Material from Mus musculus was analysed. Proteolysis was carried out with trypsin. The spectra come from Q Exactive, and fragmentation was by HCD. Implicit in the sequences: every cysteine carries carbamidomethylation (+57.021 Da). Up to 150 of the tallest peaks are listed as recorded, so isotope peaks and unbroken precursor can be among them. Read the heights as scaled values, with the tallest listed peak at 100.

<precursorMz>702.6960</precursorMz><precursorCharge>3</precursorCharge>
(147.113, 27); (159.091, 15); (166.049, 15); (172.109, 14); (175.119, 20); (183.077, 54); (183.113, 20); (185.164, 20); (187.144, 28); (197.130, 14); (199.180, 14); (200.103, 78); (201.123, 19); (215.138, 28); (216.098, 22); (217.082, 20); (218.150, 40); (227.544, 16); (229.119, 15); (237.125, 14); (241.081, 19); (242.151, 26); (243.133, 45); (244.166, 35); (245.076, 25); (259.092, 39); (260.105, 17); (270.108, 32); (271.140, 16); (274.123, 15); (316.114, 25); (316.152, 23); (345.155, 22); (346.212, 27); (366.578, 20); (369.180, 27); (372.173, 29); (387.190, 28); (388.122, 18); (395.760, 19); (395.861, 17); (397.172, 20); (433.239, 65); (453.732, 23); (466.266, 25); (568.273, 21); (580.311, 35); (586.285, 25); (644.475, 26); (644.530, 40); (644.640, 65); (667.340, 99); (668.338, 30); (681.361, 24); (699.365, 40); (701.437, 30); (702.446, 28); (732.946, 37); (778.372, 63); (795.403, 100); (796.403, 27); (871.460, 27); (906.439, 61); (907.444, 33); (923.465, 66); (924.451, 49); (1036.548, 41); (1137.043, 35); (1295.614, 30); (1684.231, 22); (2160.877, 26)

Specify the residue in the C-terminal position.
K = lysine.

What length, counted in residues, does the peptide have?
The peptide has 19 residues.

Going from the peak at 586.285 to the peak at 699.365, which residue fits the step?
A difference of 113.080 is observed; it matches leucine or isoleucine (L/I), residue mass 113.084.

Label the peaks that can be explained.
y(7) = 795.403 | y(6) = 667.340 | b(2) = 200.103 | y(8) = 923.465 | y(4) = 433.239 | y(7)-NH3 = 778.372 | y(8)-NH3 = 906.439 | b(2)-NH3 = 183.077 | b(9)-NH3 = 924.451 | internal-LE = 243.133 | y(9) = 1036.548 | b(7) = 699.365 | y(2) = 218.150 | internal-EE = 259.092 | y(5) = 580.311 | y(8)-NH3 13C = 907.444 | y(6) 13C = 668.338 | internal-ASEV = 387.190 | internal-LE-CO = 215.138 | y(1) = 147.113 | y(3) = 346.212 | y(7) 13C = 796.403 | internal-LQ = 242.151 | b(6) = 586.285 | b(7)-H2O = 681.361 | internal-SEV = 316.152 | internal-QS = 216.098 | b(6)-H2O = 568.273 | internal-SE = 217.082 | internal-EE-H2O = 241.081 | y(2)-NH3 = 201.123 | b(3) = 271.140 | internal-EV = 229.119 | a(2) = 172.109

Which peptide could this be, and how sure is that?
* AQASEVLLEELQQSFSQAK | 0.99

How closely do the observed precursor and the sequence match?
Error in ppm: +1.0 (calculated m/z 702.6953).